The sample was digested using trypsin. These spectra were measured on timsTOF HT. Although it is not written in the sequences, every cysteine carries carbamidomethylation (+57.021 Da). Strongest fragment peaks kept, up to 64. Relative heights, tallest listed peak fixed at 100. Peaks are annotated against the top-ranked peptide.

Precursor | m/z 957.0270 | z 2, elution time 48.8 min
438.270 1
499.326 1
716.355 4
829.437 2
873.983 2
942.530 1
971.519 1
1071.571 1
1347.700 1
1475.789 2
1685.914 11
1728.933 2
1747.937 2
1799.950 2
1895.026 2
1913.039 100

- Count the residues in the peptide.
  16 residues.

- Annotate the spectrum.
  716.355	y6
829.437	y7 +L
942.530	y8 +I
1071.571	y9 +E
1347.700	y11 +FQ[Deamidated]
1475.789	y12 +K
1685.914	y14 +PI
1799.950	y15 +N
438.270	b4
971.519	b8
1913.039	p

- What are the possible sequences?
  INPIKFQ[Deamidated]EILPTDIDR
Posterior probability: 95%
Alternative assignments: nothing close